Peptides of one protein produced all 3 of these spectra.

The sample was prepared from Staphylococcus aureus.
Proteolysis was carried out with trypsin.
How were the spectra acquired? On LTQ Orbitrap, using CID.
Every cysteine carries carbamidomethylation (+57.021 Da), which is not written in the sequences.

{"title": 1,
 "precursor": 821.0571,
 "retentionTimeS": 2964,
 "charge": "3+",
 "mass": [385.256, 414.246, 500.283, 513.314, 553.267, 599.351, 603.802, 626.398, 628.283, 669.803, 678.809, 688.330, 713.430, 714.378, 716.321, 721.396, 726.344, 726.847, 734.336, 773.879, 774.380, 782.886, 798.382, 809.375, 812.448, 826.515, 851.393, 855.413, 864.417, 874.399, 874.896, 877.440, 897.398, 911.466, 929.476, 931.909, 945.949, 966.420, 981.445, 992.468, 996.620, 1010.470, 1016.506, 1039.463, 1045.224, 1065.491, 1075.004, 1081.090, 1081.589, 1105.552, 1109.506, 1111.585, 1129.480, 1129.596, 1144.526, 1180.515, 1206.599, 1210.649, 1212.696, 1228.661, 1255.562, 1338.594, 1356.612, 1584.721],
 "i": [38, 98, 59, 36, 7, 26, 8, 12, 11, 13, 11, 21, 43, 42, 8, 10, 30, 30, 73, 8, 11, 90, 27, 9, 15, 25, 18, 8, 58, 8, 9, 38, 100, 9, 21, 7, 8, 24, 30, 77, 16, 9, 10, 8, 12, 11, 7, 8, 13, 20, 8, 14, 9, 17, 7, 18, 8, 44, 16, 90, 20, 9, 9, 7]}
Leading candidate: EAIQEYYPNFTLDYDVDPIR
Certainty: 0.99
Identified fragments: 385.256: y3, 500.283: y4, 599.351: y5, 714.378: y6, 877.440: y7, 992.468: y8, 1105.552: y9, 1206.599: y10, 603.802: y10^2+, 782.886: y13^2+, 864.417: y14^2+, 945.949: y15^2+, 1010.470: y16^2+, 734.336: b6, 897.398: b7, 1255.562: b10, 1356.612: b11, 1584.721: b13, 773.879: y13-18^2+, 855.413: y14-18^2+, 1065.491: y17-18^2+, 553.267: b5-18, 716.321: b6-18, 1338.594: b11-18, 688.330: int PNFTLD, 774.380: y13-18^2+ isotope

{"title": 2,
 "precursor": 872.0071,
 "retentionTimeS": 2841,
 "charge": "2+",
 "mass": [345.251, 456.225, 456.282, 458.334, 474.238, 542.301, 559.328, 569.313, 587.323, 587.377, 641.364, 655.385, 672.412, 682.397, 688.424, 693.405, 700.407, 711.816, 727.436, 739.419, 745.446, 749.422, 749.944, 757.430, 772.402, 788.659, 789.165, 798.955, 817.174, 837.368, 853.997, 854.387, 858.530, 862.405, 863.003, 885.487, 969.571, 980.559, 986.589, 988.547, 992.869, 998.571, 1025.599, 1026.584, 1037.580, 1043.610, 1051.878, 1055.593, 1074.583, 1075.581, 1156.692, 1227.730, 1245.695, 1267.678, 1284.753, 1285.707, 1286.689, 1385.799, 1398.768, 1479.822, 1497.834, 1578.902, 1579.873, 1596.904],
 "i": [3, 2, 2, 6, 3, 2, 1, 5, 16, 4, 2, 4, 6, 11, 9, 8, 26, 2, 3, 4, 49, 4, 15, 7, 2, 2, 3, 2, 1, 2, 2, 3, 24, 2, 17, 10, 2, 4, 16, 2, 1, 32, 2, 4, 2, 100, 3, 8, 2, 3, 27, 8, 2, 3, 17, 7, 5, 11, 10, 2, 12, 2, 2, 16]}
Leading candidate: IMITGALGQIGTELVVK
Certainty: 0.99
Identified fragments: 345.251: y3, 458.334: y4, 587.377: y5, 688.424: y6, 745.446: y7, 858.530: y8, 986.589: y9, 1043.610: y10, 1156.692: y11, 1227.730: y12, 1284.753: y13, 1385.799: y14, 693.405: y14^2+, 749.944: y15^2+, 587.323: b6, 700.407: b7, 757.430: b8, 885.487: b9, 998.571: b10, 1055.593: b11, 1398.768: b14, 1497.834: b15, 1596.904: b16, 727.436: y7-18, 969.571: y9-17, 1025.599: y10-18, 1026.584: y10-17, 569.313: b6-18, 682.397: b7-18, 739.419: b8-18, 980.559: b10-18, 1037.580: b11-18, 1267.678: b13-18, 1479.822: b15-18, 1578.902: b16-18, 1579.873: b16-17, 559.328: a6, 672.412: a7, 863.003: p-18^2+

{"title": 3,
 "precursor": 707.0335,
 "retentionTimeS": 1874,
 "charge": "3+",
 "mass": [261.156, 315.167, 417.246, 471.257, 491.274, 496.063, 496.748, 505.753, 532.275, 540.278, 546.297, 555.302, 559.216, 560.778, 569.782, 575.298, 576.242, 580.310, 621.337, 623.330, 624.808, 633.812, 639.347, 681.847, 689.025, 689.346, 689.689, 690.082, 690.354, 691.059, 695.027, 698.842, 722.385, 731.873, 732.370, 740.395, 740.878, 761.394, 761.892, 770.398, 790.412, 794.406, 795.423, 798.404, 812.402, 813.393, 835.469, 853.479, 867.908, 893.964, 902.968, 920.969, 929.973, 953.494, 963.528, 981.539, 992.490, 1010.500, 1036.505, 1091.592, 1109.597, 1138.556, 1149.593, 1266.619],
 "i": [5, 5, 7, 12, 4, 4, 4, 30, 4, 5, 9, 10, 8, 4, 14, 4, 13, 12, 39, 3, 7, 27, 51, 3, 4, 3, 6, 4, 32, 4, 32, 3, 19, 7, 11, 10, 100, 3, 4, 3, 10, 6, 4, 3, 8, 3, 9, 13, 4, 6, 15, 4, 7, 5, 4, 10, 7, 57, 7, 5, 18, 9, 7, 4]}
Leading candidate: VNTPQVTIQQPTTMYGVNK
Certainty: 0.99
Identified fragments: 261.156: y2, 417.246: y4, 580.310: y5, 812.402: y7, 1010.500: y9, 505.753: y9^2+, 1138.556: y10, 569.782: y10^2+, 1266.619: y11, 633.812: y11^2+, 690.354: y12^2+, 740.878: y13^2+, 790.412: y14^2+, 902.968: y16^2+, 953.494: y17^2+, 315.167: b3, 540.278: b5, 639.347: b6, 740.395: b7, 853.479: b8, 981.539: b9, 1109.597: b10, 992.490: y9-18, 496.748: y9-18^2+, 560.778: y10-18^2+, 624.808: y11-18^2+, 681.847: y12-17^2+, 731.873: y13-18^2+, 732.370: y13-17^2+, 893.964: y16-18^2+, 621.337: b6-18, 722.385: b7-18, 835.469: b8-18, 963.528: b9-18, 1091.592: b10-18, 471.257: int TIQQ

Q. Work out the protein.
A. Uncharacterized epimerase/dehydratase SAV0553 (SAV0553, Q99W56).

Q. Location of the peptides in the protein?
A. IMITGALGQIGTELVVK (4-20), VNTPQVTIQQPTTMYGVNK (128-146), EAIQEYYPNFTLDYDVDPIR (253-272).

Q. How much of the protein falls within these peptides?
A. Coverage = 56/321 residues = 17%.